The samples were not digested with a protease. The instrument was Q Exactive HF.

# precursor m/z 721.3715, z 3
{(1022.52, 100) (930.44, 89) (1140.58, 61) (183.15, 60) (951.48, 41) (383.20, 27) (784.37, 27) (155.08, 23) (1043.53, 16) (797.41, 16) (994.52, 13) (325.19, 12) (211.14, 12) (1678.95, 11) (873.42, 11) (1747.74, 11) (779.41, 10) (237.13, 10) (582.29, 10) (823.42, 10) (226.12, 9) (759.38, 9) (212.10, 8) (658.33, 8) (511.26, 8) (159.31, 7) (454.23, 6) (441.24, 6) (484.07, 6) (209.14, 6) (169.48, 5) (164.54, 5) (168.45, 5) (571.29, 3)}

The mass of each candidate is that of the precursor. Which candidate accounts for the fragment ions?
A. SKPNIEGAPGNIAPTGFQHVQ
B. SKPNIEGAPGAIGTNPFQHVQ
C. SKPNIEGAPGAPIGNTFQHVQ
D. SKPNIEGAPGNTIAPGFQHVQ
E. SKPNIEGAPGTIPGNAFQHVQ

Candidate C.

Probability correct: 0.99
Interpreted peaks:
155.08	int PG
183.15	int PI-CO
209.14	int HV-CO
211.14	int PI
212.10	int PN
226.12	int GAP
237.13	int HV
325.19	int PNI
383.20	y3
454.23	int PNIE
511.26	y4
582.29	int PNIEGA
658.33	y5
759.38	y6
779.41	b8-H2O
797.41	b8
873.42	y7
930.44	y8
951.48	b10
1022.52	b11
1043.53	y9
1140.58	y10